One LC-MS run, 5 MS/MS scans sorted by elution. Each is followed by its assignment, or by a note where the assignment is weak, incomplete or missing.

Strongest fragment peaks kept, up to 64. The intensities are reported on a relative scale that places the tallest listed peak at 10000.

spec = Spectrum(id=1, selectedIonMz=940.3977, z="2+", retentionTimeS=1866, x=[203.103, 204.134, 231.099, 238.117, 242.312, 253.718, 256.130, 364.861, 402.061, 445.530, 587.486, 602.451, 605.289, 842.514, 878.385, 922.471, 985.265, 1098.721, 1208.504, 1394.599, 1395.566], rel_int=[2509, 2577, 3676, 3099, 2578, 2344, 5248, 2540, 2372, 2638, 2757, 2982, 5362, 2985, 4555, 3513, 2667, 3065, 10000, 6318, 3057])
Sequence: TEPSAWSQDTGDANTN(deam)GK
Est. probability: 80%
Not ruled out: TEPSAWSQDTGDAN(deam)TNGK (5%)
Positional isomers that this scan does not fully resolve.
Protein match: Protein LYRIC (MTDH, Q86UE4)
Measured neutral mass: 1878.781 Da
Peak identities (first sequence): y2 204.134; y6 605.289; y9 878.385; y12 1208.504; b2 231.099; a2 203.103; int PSA-H2O 238.117; int PSA 256.130

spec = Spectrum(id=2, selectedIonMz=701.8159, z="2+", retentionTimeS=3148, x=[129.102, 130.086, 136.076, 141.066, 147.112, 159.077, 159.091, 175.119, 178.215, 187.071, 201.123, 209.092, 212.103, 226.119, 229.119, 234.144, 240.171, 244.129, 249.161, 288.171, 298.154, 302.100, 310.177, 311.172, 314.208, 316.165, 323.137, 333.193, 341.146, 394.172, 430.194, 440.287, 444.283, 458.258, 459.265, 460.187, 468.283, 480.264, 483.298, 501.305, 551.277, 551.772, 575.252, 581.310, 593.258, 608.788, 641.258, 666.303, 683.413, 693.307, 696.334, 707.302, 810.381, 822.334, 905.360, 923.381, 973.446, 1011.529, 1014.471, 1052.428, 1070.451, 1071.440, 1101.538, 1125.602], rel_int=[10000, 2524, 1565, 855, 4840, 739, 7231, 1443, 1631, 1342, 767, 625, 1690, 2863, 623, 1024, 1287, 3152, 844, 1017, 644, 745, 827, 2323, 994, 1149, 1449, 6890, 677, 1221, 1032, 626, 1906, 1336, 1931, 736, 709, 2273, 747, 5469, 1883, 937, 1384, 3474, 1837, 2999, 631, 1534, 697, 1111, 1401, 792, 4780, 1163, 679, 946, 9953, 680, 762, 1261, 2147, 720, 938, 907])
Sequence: ADDKYNDTFWK
Est. probability: 99%
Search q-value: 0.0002
Protein match: Endoplasmin (HSP90B1, P14625)
Measured neutral mass: 1401.617 Da
Order not shown by the fragments: none
Peak identities: y1 147.112; y2 333.193; y3 480.264; y4 581.310; y5 696.334; y6 810.381; y7 973.446; y8 1101.538; y8++ 551.277; y9++ 608.788; y10++ 666.303; b2 187.071; b3 302.100; b4 430.194; b5 593.258; b6 707.302; b7 822.334; b8 923.381; b9 1070.451; y1-H2O 129.102; y1-NH3 130.086; y2-NH3 316.165; b5-H2O 575.252; b8-H2O 905.360; b9-H2O 1052.428; a2 159.077; precursor-NH3++ 693.307; int DK 244.129; Imm-Y 136.076; Imm-W 159.091

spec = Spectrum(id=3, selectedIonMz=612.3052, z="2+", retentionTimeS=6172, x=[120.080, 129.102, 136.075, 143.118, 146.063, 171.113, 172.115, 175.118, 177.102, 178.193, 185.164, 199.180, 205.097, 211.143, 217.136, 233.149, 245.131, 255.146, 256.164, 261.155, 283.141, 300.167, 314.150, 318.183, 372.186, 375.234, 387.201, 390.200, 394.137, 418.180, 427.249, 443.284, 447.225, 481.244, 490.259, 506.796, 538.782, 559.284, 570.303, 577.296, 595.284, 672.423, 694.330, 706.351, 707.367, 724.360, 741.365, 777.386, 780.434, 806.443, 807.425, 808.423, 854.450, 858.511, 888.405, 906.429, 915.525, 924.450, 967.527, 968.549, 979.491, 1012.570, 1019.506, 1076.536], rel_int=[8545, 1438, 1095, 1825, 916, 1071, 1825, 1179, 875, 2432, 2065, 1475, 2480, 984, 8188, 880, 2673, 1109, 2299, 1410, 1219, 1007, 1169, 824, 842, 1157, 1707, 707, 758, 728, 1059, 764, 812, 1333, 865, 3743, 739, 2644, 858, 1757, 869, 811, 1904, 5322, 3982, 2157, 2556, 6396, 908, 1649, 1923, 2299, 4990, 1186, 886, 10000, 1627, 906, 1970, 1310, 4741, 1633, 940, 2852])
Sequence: unassigned
Measured neutral mass: 1222.596 Da

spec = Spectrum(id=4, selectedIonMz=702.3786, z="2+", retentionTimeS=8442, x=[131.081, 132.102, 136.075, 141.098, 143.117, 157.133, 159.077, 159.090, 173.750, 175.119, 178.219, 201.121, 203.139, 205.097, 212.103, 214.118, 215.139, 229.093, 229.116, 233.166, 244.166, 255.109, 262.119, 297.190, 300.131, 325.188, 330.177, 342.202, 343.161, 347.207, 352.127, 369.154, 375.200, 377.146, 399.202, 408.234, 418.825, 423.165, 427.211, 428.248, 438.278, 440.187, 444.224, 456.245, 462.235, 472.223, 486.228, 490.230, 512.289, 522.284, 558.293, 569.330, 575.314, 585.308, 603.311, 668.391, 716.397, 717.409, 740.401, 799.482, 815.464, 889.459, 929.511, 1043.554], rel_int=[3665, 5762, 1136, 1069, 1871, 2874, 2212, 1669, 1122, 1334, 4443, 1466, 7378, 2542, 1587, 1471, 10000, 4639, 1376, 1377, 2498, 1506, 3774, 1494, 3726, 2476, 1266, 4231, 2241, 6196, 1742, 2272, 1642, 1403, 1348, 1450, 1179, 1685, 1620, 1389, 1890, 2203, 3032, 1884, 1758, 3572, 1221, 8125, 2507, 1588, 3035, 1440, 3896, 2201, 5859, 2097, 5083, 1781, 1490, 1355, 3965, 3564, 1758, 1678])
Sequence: FGGIDILVNNASAI
Est. probability: 99%
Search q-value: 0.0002
Protein match: Hydroxysteroid dehydrogenase-like protein 2 (HSDL2, Q6YN16)
Measured neutral mass: 1402.743 Da
Order not shown by the fragments: F1-G2, A11-S12
Peak identities: y1 132.102; y2 203.139; b2 205.097; b3 262.119; b4 375.200; b5 490.230; b6 603.311; b7 716.397; b8 815.464; b9 929.511; b10 1043.554; b5-H2O 472.223; b6-H2O 585.308; a4 347.207; a5 462.235; a6 575.314; int NNA 300.131; int IDI 342.202; int GGID 343.161

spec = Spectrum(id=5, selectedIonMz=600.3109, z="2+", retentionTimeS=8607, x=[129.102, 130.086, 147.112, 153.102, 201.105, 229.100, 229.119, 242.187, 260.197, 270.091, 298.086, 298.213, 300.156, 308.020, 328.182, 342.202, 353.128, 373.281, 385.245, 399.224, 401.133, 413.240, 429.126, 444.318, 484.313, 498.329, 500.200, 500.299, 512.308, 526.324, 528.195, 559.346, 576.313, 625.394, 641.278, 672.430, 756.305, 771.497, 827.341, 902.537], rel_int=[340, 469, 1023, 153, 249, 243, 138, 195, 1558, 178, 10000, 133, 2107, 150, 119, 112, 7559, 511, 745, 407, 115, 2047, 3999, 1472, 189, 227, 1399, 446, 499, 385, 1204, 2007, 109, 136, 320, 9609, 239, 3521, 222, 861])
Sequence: C(pyrocam)GPMVLDALIK
Est. probability: 75%
Measured neutral mass: 1198.607 Da
Peak identities: y1 147.112; y2 260.197; y3 373.281; y4 444.318; y5 559.346; y6 672.430; y7 771.497; y8 902.537; y9++ 500.299; b3 298.086; b4 429.126; b5 528.195; b6 641.278; b7 756.305; b8 827.341; y1-H2O 129.102; y1-NH3 130.086; y2-H2O 242.187; a3 270.091; a4 401.133; a5 500.200; int PM-CO 201.105; int PM 229.100; int LD 229.119; int ALI 298.213; int LDA 300.156; int VLDA 399.224; int LDAL 413.240

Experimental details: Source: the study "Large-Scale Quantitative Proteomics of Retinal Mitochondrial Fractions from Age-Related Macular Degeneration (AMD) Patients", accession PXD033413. Material from Homo sapiens was analysed. Experimental condition: material: retinal pigment epithelium, organelle-enriched fraction; clinical group: no AMD (Minnesota Grading System stage 1). The peptides come from proteins digested with trypsin. Note that the instrument was Orbitrap Fusion Lumos.